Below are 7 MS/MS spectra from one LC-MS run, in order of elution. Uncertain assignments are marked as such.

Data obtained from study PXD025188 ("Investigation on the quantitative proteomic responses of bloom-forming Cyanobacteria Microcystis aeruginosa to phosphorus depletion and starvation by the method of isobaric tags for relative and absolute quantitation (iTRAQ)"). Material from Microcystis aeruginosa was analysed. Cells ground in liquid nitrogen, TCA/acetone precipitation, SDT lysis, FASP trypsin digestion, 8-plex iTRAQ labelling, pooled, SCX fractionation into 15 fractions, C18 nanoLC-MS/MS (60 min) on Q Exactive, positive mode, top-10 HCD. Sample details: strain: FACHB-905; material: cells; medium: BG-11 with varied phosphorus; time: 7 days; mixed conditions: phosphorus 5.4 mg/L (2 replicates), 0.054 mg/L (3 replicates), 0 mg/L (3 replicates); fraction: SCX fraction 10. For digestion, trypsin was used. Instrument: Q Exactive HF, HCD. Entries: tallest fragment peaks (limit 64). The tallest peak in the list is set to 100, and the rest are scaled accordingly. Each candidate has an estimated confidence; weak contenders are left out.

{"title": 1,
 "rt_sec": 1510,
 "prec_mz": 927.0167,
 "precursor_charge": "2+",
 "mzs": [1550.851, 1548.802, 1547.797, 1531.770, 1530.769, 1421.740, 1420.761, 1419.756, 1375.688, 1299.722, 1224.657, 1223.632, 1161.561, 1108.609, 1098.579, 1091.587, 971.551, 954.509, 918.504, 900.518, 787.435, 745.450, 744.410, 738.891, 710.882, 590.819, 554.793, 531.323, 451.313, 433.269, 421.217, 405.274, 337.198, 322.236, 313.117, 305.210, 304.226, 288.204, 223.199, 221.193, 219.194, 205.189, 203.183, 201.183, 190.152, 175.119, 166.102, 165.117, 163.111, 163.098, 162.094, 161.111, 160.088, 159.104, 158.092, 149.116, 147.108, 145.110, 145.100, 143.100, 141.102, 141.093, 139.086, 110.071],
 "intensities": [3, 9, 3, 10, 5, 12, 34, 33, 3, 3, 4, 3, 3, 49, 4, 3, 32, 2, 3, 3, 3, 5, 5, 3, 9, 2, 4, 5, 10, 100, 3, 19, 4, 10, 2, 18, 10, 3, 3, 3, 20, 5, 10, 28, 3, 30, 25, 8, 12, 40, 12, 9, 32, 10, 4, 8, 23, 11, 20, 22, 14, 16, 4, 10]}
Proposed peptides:
#1 [iTRAQ8plex]-QPVDHPETLATAIR via the M+1 peak, probability 99%
Ion assignments: 175.119: y1 +R | 288.204: y2 +I | 531.323: y5 +ATA | 745.450: y7 +TL | 971.551: y9 +PE | 1108.609: y10 +H | 1223.632: y11 +D | 1419.756: y13 +PV | 433.269: b1 +[iTRAQ8plex]-Q | 744.410: b4 +PVD | 158.092: y1-NH3 | 954.509: y9-NH3 | 1091.587: y10-NH3 | 738.891: b11-NH3++ | 1547.797: b12-NH3 | 405.274: a1 | 110.071: Imm-H | 305.210: whole tag | 1420.761: y13 isotope | 1548.802: b12-NH3 isotope

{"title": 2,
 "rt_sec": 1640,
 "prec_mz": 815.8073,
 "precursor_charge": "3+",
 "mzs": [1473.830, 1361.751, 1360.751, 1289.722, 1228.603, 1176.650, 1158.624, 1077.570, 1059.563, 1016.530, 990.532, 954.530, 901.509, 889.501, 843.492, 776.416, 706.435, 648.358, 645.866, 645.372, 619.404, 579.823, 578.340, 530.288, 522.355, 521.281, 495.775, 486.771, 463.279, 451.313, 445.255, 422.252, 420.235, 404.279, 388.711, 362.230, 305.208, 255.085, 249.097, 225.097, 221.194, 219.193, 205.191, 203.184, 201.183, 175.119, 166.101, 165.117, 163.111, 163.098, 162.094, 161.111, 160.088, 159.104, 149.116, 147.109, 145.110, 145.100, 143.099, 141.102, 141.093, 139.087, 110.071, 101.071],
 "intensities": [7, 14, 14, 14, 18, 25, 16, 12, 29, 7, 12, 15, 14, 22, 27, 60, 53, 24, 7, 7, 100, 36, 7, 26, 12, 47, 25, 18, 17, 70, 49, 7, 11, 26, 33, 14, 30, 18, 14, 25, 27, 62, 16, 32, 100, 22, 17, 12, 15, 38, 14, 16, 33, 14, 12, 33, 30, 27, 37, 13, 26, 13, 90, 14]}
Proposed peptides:
#1 [iTRAQ8plex]-GTGQQITSVIAIQHSPAK[iTRAQ8plex] via the M+1 peak, probability 99%
Ion assignments: 451.313: y1 +K[iTRAQ8plex] | 522.355: y2 +A | 619.404: y3 +P | 706.435: y4 +S | 843.492: y5 +H | 422.252: y5++ | 578.340: y8++ +AIQ | 362.230: b1 +[iTRAQ8plex]-G | 463.279: b2 +T | 648.358: b4 +GQ | 776.416: b5 +Q | 889.501: b6 +I | 990.532: b7 +T | 1077.570: b8 +S | 1176.650: b9 +V | 1289.722: b10 +I | 1360.751: b11 +A | 1473.830: b12 +I | 954.530: y6-NH3 | 1059.563: b8-H2O | 1158.624: b9-H2O | 101.071: Imm-Q | 110.071: Imm-H | 305.208: whole tag | 1361.751: b11 isotope

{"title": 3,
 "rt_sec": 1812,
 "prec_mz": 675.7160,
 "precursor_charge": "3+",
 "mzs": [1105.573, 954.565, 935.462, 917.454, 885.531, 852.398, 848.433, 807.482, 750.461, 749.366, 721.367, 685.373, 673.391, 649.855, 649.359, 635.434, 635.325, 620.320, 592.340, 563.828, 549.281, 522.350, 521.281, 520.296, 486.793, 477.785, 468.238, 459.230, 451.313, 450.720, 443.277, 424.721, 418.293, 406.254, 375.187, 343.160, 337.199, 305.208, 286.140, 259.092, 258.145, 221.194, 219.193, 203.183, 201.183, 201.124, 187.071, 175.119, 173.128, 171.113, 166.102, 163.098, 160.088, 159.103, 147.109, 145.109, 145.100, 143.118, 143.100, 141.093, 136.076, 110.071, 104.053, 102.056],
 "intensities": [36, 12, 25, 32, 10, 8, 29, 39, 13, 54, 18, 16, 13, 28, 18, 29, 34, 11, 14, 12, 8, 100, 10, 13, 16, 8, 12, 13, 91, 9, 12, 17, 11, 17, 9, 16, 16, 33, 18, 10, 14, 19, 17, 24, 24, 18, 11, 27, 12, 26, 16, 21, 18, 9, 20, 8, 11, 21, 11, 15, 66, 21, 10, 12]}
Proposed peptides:
#1 [iTRAQ8plex]-TN[Deamidated]NNVSLGLGDLAK[iTRAQ8plex], probability 65%
#2 [iTRAQ8plex]-TNN[Deamidated]NVSLGLGDLAK[iTRAQ8plex], probability 30%
Ion assignments under the best match: 451.313: y1 +K[iTRAQ8plex] | 522.350: y2 +A | 635.434: y3 +L | 750.461: y4 +D | 807.482: y5 +G | 406.254: b1 +[iTRAQ8plex]-T | 521.281: b2 +N[Deamidated] | 635.325: b3 +N | 749.366: b4 +N | 848.433: b5 +V | 935.462: b6 +S | 1105.573: b8 +LG | 917.454: b6-H2O | 721.367: a4 | 258.145: internal SLG | 343.160: internal GLGD | 305.208: whole tag

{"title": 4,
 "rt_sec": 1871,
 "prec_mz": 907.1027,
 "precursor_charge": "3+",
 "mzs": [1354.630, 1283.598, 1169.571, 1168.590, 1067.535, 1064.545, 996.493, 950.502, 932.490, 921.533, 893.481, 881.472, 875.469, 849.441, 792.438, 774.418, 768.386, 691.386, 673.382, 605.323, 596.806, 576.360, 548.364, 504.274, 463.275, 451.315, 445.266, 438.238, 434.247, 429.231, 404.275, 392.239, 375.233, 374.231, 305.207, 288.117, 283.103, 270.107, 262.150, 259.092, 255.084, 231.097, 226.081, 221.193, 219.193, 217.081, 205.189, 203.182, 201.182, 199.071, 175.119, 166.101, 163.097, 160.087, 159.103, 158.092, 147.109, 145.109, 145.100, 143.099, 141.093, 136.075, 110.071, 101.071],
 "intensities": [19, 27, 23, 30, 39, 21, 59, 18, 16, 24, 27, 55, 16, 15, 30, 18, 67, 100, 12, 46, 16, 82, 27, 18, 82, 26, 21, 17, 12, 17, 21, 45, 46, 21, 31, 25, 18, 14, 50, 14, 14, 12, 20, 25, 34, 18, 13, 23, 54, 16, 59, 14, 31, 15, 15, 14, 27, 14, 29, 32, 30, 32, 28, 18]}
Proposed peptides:
#1 [iTRAQ8plex]-SAIDTTGNQGDADTADLYTEISR via the M+1 peak, probability 99%
Ion assignments: 175.119: y1 +R | 262.150: y2 +S | 375.233: y3 +I | 504.274: y4 +E | 605.323: y5 +T | 768.386: y6 +Y | 881.472: y7 +L | 996.493: y8 +D | 1067.535: y9 +A | 1168.590: y10 +T | 1283.598: y11 +D | 1354.630: y12 +A | 392.239: b1 +[iTRAQ8plex]-S | 463.275: b2 +A | 576.360: b3 +I | 691.386: b4 +D | 792.438: b5 +T | 893.481: b6 +T | 950.502: b7 +G | 1064.545: b8 +N | 158.092: y1-NH3 | 445.266: b2-H2O | 673.382: b4-H2O | 774.418: b5-H2O | 875.469: b6-H2O | 932.490: b7-H2O | 548.364: a3 | 199.071: internal DT-H2O | 217.081: internal DT | 231.097: internal TE | 270.107: internal ADT-H2O | 288.117: internal ADT | 101.071: Imm-Q | 136.075: Imm-Y

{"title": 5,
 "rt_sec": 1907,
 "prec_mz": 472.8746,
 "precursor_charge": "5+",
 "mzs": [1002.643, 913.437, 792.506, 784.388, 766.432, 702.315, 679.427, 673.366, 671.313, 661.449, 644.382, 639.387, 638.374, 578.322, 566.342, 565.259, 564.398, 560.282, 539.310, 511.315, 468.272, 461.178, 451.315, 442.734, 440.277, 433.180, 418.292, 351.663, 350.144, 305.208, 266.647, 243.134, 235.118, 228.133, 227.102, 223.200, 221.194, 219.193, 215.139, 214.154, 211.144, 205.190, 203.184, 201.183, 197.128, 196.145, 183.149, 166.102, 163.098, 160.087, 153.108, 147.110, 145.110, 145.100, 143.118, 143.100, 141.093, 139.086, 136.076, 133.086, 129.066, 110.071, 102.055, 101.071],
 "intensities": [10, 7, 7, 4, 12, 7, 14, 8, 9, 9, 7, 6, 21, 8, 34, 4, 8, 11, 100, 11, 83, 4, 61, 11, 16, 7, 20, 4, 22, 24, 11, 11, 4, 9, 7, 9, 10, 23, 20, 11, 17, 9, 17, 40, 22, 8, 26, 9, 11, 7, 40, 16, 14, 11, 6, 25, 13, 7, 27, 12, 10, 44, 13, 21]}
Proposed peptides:
#1 [iTRAQ8plex]-YAVQIEPDHPILIDK[iTRAQ8plex] via the M+1 peak, probability 99%
Ion assignments: 451.315: y1 +K[iTRAQ8plex] | 566.342: y2 +D | 679.427: y3 +I | 792.506: y4 +L | 1002.643: y6 +PI | 468.272: b1 +[iTRAQ8plex]-Y | 539.310: b2 +A | 638.374: b3 +V | 766.432: b4 +Q | 440.277: a1 | 511.315: a2 | 183.149: internal PI-CO | 211.144: internal PI | 215.139: internal IE-CO | 227.102: internal EP | 228.133: internal VQ | 235.118: internal HP | 243.134: internal IE | 350.144: internal PDH | 560.282: internal PDHPI | 673.366: internal PDHPIL | 101.071: Imm-Q | 102.055: Imm-E | 110.071: Imm-H | 136.076: Imm-Y | 305.208: whole tag

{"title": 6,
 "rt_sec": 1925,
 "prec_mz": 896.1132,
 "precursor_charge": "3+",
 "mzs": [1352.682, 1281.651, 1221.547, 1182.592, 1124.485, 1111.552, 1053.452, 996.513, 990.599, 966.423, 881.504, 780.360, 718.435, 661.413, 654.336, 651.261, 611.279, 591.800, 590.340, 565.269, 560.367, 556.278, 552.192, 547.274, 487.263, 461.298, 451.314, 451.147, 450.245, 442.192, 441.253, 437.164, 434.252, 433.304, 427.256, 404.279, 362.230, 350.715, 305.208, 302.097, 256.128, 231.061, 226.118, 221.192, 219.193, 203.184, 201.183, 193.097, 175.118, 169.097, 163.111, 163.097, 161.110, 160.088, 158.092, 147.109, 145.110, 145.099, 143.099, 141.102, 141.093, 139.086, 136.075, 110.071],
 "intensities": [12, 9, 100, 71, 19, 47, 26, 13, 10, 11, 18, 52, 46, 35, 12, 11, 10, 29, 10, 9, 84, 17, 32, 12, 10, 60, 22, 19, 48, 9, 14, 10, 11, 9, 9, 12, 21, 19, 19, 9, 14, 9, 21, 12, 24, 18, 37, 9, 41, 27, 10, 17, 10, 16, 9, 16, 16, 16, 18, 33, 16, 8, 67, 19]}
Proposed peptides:
#1 [iTRAQ8plex]-GVVTGYDN[Deamidated]AVALPASADSQDFQR, probability 99%
Ion assignments: 175.118: y1 +R | 450.245: y3 +FQ | 565.269: y4 +D | 780.360: y6 +SQ | 966.423: y8 +AD | 1053.452: y9 +S | 1124.485: y10 +A | 1221.547: y11 +P | 611.279: y11++ | 362.230: b1 +[iTRAQ8plex]-G | 461.298: b2 +V | 560.367: b3 +V | 661.413: b4 +T | 718.435: b5 +G | 881.504: b6 +Y | 996.513: b7 +D | 1111.552: b8 +N[Deamidated] | 1182.592: b9 +A | 1281.651: b10 +V | 1352.682: b11 +A | 158.092: y1-NH3 | 433.304: a2 | 141.102: internal PA-CO | 169.097: internal PA | 231.061: internal DN[Deamidated] | 256.128: internal PAS | 302.097: internal DN[Deamidated]A | 437.164: internal TGYD | 442.192: internal PASAD | 136.075: Imm-Y | 305.208: whole tag

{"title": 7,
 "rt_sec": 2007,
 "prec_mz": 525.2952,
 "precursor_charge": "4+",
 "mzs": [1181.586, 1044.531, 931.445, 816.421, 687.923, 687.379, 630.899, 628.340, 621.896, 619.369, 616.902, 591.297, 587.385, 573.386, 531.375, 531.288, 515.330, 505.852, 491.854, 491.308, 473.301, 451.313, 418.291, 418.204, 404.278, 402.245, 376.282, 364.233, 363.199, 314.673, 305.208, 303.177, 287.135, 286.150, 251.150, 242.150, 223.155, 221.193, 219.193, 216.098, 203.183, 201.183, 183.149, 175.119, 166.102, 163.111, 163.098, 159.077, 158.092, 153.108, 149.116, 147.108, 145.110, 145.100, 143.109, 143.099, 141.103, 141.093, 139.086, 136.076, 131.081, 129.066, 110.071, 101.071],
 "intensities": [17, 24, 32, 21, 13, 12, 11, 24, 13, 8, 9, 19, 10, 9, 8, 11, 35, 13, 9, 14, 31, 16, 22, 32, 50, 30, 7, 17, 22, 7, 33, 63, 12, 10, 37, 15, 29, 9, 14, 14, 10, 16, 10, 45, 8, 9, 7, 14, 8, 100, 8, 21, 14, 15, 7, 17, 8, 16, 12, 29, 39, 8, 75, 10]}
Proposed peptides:
#1 [iTRAQ8plex]-VSAGAILHIDEGDLVQR via the M+1 peak, probability 99%
Ion assignments: 175.119: y1 +R | 303.177: y2 +Q | 402.245: y3 +V | 515.330: y4 +L | 687.379: y6 +GD | 816.421: y7 +E | 931.445: y8 +D | 1044.531: y9 +I | 1181.586: y10 +H | 591.297: y10++ | 404.278: b1 +[iTRAQ8plex]-V | 491.308: b2 +S | 619.369: b4 +AG | 158.092: y1-NH3 | 286.150: y2-NH3 | 473.301: b2-H2O | 376.282: a1 | 216.098: internal SAG | 242.150: internal GAI | 287.135: internal SAGA | 364.233: internal ILH | 101.071: Imm-Q | 110.071: Imm-H